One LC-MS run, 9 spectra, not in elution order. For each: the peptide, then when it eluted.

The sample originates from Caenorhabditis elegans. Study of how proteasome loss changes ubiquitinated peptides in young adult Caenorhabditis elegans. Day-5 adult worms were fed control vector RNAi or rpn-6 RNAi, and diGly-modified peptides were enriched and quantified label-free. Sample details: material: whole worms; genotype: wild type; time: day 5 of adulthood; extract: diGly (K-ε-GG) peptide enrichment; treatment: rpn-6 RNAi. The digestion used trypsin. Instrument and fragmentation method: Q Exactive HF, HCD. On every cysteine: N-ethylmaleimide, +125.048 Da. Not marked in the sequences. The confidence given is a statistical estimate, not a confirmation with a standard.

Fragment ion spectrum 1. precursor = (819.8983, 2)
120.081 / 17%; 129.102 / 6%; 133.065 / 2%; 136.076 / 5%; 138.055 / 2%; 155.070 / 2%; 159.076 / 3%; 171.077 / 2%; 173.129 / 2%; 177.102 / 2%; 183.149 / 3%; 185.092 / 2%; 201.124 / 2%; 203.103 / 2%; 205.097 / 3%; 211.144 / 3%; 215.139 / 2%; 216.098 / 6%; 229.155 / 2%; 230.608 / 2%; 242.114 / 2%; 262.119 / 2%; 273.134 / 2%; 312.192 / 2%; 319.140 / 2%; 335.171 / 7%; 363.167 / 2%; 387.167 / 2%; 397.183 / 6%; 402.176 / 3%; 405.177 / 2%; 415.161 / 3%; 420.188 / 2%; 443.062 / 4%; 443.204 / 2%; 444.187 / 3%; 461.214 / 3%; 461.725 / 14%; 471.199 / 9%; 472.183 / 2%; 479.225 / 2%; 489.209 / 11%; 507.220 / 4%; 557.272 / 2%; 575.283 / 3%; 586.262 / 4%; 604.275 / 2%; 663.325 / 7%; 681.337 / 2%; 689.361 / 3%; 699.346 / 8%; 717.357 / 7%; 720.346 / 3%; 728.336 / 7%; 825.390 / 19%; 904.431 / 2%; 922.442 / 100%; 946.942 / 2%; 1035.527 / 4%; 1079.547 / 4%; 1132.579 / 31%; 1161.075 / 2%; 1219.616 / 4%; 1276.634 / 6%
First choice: TGGFGSPLPPPSFHGPS
Posterior probability: 0.99
Next best: n/a
Peak annotations:
120.081 → F immonium
159.076 → b2
177.102 → int. GF-CO
183.149 → int. PL-CO
185.092 → y2-H2O
203.103 → y2
205.097 → int. GF
211.144 → int. PL
216.098 → b3
242.114 → y3-H2O
262.119 → int. GGF
319.140 → int. GGFG
335.171 → a4
363.167 → b4
397.183 → y4
402.176 → b5-H2O
420.188 → b5
461.725 → y9 2+
479.225 → a6
489.209 → b6-H2O
507.220 → b6
586.262 → b7-H2O
604.275 → b7
663.325 → int. PPPSFH
681.337 → b14-H2O 2+
689.361 → a8
699.346 → b8-H2O
717.357 → b8
728.336 → y7
825.390 → y8
904.431 → y9-H2O
922.442 → y9
1035.527 → y10
1132.579 → y11
1219.616 → y12
1276.634 → y13
Elution time: 65.1 minutes

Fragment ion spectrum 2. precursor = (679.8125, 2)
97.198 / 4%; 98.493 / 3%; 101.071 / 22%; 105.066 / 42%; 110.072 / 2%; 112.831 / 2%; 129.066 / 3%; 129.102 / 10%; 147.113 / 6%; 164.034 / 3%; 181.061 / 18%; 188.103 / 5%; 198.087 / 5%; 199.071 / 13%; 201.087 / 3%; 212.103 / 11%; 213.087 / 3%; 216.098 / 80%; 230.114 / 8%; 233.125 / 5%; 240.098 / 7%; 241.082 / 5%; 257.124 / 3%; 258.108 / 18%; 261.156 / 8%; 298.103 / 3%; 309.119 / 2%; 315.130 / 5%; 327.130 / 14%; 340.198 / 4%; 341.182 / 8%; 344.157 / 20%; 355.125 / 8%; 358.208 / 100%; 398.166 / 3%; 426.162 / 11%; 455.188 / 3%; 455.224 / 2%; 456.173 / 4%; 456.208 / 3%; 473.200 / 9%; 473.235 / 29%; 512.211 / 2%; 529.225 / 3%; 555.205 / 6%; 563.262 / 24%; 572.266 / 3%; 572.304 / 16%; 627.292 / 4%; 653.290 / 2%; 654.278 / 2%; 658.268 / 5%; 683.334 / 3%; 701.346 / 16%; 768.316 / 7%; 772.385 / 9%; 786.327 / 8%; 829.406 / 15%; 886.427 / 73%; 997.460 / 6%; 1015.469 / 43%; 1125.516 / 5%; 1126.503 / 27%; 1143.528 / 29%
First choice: SQQEGGAEVDPNK
Posterior probability: 0.99
Next best: n/a
Peak annotations:
101.071 → Q immonium
129.066 → int. GA
129.102 → y1-H2O
147.113 → y1
188.103 → a2
198.087 → b2-H2O
199.071 → b2-NH3
201.087 → int. AE
212.103 → int. PN
213.087 → int. DP
216.098 → b2
230.114 → int. QE-CO
240.098 → int. QE-H2O
257.124 → int. QQ
258.108 → int. QE
261.156 → y2
315.130 → int. QEG
327.130 → b3-NH3
340.198 → y3-H2O
341.182 → y3-NH3
344.157 → b3
358.208 → y3
455.188 → b4-H2O
455.224 → y4-H2O
456.173 → b4-NH3
456.208 → y4-NH3
473.200 → b4
473.235 → y4
512.211 → b5-H2O
563.262 → y11-H2O 2+
572.266 → y11 2+
572.304 → y5
627.292 → y12-H2O 2+
683.334 → y6-H2O
701.346 → y6
772.385 → y7
829.406 → y8
886.427 → y9
997.460 → y10-H2O
1015.469 → y10
1125.516 → y11-H2O
1126.503 → y11-NH3
1143.528 → y11
Elution time: 21.6 minutes

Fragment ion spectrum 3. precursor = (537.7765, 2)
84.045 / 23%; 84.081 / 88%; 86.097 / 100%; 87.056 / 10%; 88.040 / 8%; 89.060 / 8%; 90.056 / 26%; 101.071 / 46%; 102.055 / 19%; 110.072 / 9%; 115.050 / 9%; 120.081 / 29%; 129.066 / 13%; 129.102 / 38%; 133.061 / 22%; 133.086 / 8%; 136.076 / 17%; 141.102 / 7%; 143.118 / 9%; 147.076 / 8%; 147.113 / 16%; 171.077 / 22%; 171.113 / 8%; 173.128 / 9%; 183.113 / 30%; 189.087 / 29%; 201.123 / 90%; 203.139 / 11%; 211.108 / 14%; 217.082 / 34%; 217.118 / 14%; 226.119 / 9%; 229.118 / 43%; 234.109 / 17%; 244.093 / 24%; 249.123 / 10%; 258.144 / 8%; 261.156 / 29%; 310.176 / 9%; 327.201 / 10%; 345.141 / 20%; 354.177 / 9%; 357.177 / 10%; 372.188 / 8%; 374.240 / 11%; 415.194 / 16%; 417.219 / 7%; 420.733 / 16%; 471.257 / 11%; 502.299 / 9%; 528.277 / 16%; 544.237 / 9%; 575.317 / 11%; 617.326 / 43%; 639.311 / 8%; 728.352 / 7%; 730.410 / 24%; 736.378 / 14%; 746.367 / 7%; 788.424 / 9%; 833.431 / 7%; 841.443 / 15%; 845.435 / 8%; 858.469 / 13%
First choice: TDQLDQLNK
Posterior probability: 0.99
Next best: n/a
Peak annotations:
84.045 → Q-NH3 immonium
84.081 → K-NH3 immonium
86.097 → L/I immonium
87.056 → N immonium
88.040 → D immonium
101.071 → Q immonium
129.102 → y1-H2O
147.113 → y1
189.087 → a2
217.082 → b2
261.156 → y2
345.141 → b3
357.177 → int. DQL
374.240 → y3
420.733 → y7-H2O 2+
502.299 → y4
617.326 → y5
730.410 → y6
841.443 → y7-NH3
858.469 → y7
Elution time: 34.5 minutes

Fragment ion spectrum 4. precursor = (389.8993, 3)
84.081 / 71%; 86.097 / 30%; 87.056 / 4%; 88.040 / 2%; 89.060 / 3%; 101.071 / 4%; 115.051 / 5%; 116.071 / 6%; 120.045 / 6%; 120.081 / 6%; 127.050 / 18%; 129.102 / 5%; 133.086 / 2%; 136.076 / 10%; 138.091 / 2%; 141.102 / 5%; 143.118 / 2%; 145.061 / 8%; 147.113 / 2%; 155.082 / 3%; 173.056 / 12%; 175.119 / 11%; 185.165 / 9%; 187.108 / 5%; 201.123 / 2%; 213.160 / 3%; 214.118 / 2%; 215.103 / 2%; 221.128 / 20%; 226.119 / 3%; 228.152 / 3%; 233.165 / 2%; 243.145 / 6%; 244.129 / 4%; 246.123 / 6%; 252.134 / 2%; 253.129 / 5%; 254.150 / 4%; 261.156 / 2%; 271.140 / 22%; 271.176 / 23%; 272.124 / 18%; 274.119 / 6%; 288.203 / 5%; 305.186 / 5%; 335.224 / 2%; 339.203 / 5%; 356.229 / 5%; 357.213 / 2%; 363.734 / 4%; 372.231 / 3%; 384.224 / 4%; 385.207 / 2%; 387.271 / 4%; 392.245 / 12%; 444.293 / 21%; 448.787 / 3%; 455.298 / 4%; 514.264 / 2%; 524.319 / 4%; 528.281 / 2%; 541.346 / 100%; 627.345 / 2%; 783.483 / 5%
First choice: GDVIK[GG]PGVIR
Posterior probability: 0.99
Next best: n/a
Peak annotations:
86.097 → L/I immonium
88.040 → D immonium
145.061 → a2
155.082 → int. PG
173.056 → b2
175.119 → y1
185.165 → int. VI-CO
187.108 → int. DV-CO
213.160 → int. VI
215.103 → int. DV
244.129 → a3
254.150 → int. PGV
271.176 → y5 2+
272.124 → b3
288.203 → y2
356.229 → int. IK[GG]
357.213 → a4
384.224 → prec-NH3 3+
385.207 → b4
387.271 → y3
392.245 → y6 2+
444.293 → y4
448.787 → y7 2+
455.298 → int. VIK[GG]
524.319 → y5-NH3
541.346 → y5
627.345 → b5
783.483 → y6
Elution time: 41.0 minutes

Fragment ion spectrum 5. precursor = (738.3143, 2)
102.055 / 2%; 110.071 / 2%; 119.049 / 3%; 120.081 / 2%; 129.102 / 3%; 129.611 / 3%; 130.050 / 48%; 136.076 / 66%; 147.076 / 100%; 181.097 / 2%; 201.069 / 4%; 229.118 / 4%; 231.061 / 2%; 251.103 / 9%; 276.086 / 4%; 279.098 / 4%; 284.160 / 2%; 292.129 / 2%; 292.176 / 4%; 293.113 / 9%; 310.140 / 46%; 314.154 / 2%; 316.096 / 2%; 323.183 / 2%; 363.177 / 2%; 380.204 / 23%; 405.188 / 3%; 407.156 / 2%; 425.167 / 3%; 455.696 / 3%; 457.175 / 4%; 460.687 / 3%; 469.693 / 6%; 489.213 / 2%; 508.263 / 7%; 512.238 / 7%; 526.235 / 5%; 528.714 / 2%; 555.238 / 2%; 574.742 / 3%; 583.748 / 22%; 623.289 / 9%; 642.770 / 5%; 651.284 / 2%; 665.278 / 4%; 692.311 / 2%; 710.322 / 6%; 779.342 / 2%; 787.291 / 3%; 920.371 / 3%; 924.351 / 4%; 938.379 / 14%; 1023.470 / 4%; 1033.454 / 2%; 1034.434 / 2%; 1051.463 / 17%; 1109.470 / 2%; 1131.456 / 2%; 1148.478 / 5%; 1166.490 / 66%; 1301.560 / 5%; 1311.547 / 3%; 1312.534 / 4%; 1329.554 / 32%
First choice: K[GG]HQDSCLDYQ
Posterior probability: 0.99
Next best: n/a
Peak annotations:
110.071 → H immonium
130.050 → y1-NH3
136.076 → Y immonium
147.076 → y1
229.118 → int. LD
251.103 → int. DY-CO
279.098 → int. DY
292.129 → y2-H2O
293.113 → y2-NH3
310.140 → y2
316.096 → int. SC
363.177 → b2-NH3
380.204 → b2
407.156 → y3-H2O
425.167 → y3
457.175 → int. CLD
460.687 → b6-H2O 2+
469.693 → b6 2+
508.263 → b3
526.235 → b7 2+
574.742 → b8-H2O 2+
583.748 → b8 2+
623.289 → b4
665.278 → b9 2+
692.311 → b5-H2O
710.322 → b5
920.371 → b6-H2O
938.379 → b6
1023.470 → a7
1033.454 → b7-H2O
1034.434 → b7-NH3
1051.463 → b7
1148.478 → b8-H2O
1166.490 → b8
1301.560 → a9
1311.547 → b9-H2O
1312.534 → b9-NH3
1329.554 → b9
Elution time: 38.4 minutes

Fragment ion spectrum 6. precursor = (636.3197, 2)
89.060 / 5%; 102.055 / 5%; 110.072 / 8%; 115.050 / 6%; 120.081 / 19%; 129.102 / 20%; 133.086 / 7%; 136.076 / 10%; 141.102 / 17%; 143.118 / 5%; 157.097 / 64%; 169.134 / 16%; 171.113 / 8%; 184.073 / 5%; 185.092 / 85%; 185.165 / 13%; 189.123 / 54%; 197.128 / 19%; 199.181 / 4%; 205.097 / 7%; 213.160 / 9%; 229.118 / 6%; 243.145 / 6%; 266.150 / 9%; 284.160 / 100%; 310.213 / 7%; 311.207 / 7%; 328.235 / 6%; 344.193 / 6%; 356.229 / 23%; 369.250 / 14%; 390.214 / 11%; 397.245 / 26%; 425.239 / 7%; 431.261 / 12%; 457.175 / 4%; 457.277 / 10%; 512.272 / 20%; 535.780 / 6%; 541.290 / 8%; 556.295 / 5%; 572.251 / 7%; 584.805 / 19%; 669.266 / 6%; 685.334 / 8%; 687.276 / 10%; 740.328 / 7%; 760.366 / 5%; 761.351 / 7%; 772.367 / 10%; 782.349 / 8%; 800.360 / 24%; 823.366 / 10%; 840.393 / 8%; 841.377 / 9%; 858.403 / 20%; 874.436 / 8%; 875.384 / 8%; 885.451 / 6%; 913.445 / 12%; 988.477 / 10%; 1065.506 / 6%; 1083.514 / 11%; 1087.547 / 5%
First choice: SPVIDCTK[GG]LG
Posterior probability: 0.99
Next best: n/a
Peak annotations:
157.097 → a2
169.134 → int. PV-CO
171.113 → y2-H2O
185.092 → b2
185.165 → int. VI-CO
189.123 → y2
197.128 → int. PV
213.160 → int. VI
229.118 → int. ID
266.150 → b3-H2O
284.160 → b3
310.213 → int. PVI
328.235 → int. K[GG]L-CO
344.193 → int. TK[GG]
356.229 → int. K[GG]L
369.250 → a4
397.245 → b4
425.239 → int. PVID
431.261 → y3
457.175 → int. IDC
457.277 → int. TK[GG]L
512.272 → b5
572.251 → int. CTK[GG]
685.334 → int. CTK[GG]L
687.276 → int. DCTK[GG]
740.328 → b6
760.366 → y5
823.366 → b7-H2O
841.377 → b7
988.477 → y7
1065.506 → b8-H2O
1083.514 → b8
1087.547 → y8
Elution time: 59.9 minutes

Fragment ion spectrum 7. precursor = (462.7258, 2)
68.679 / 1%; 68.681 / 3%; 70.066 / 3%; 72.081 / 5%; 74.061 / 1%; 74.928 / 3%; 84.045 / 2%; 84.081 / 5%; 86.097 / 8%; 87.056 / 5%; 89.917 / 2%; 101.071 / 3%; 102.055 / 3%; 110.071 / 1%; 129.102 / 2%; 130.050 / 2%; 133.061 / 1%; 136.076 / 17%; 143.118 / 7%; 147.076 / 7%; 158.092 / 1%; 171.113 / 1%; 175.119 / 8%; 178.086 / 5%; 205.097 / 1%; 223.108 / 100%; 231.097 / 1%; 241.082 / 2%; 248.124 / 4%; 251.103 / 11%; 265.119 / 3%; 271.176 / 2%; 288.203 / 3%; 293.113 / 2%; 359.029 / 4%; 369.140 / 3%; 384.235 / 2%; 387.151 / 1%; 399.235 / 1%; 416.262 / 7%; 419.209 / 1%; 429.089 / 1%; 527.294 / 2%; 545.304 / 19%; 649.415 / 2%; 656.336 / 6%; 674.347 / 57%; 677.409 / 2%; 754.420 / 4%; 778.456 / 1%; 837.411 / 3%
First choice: SYEEQIR
Posterior probability: 0.99
Next best: n/a
Peak annotations:
84.045 → E-H2O immonium
86.097 → L/I immonium
101.071 → Q immonium
102.055 → E immonium
136.076 → Y immonium
158.092 → y1-NH3
175.119 → y1
223.108 → a2
251.103 → b2
265.119 → int. YE-CO
271.176 → y2-NH3
288.203 → y2
293.113 → int. YE
369.140 → int. EEQ-H2O
387.151 → int. EEQ
399.235 → y3-NH3
416.262 → y3
419.209 → y6 2+
527.294 → y4-H2O
545.304 → y4
656.336 → y5-H2O
674.347 → y5
837.411 → y6
Elution time: 28.1 minutes

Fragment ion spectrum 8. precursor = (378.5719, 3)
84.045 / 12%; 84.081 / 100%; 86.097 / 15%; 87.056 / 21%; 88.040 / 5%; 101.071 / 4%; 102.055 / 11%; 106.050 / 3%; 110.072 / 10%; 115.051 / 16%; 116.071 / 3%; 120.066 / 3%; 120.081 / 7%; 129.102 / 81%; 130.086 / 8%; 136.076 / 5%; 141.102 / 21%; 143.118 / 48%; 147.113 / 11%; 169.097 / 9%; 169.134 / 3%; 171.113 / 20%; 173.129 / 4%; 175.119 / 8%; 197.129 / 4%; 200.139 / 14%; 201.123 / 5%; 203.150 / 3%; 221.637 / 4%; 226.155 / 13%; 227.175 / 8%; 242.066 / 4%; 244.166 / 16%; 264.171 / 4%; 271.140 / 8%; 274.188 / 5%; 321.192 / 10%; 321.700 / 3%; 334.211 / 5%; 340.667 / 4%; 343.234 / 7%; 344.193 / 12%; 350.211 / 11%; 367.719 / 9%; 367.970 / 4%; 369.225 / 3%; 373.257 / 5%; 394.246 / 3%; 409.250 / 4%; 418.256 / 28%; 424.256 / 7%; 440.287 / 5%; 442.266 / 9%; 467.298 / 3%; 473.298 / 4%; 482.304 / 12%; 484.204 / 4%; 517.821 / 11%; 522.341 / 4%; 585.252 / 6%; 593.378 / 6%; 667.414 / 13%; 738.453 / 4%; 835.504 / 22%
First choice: VAKPAPKPTPK
Posterior probability: 0.99
Next best: n/a
Peak annotations:
84.081 → K-NH3 immonium
129.102 → y1-H2O
130.086 → y1-NH3
141.102 → b3-H2O 2+
143.118 → a2
147.113 → y1
171.113 → b2
221.637 → y4 2+
226.155 → y2-H2O
244.166 → y2
334.211 → y6 2+
394.246 → int. KPAP
409.250 → y8-H2O 2+
418.256 → y8 2+
424.256 → y4-H2O
442.266 → y4
467.298 → b5
473.298 → y9-H2O 2+
482.304 → y9 2+
517.821 → y10 2+
667.414 → y6
738.453 → y7
835.504 → y8
Elution time: 13.1 minutes

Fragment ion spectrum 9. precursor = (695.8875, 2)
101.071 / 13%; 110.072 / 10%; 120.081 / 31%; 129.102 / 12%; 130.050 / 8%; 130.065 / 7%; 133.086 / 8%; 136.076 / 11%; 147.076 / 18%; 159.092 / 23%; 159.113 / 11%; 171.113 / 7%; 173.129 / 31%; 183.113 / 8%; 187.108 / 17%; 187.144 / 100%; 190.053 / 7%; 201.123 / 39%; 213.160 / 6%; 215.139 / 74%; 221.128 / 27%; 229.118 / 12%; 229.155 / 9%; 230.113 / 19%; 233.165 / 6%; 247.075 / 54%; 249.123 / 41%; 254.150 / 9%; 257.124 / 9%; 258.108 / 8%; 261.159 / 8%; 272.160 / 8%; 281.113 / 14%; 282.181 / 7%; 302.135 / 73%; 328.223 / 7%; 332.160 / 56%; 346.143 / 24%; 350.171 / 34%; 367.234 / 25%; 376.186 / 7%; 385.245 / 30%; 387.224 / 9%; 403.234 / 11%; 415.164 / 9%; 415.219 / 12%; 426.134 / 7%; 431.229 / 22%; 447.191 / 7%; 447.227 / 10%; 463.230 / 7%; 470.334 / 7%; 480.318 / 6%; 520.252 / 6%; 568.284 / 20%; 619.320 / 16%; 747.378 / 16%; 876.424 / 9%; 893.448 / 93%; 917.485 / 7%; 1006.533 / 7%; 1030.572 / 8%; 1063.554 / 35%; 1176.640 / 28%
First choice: TIIGLPVEHGVQQ
Posterior probability: 0.98
Next best: n/a
Peak annotations:
101.071 → Q immonium
110.072 → H immonium
130.050 → y1-NH3
147.076 → y1
187.144 → a2
215.139 → b2
257.124 → y2-H2O
258.108 → y2-NH3
328.223 → b3
367.234 → b4-H2O
385.245 → b4
431.229 → y4
447.227 → y8 2+
463.230 → int. PVEH
480.318 → b5-H2O
520.252 → int. PVEHG
568.284 → y5
619.320 → int. PVEHGV
876.424 → y8-NH3
893.448 → y8
1006.533 → y9
1063.554 → y10
1176.640 → y11
Elution time: 62.2 minutes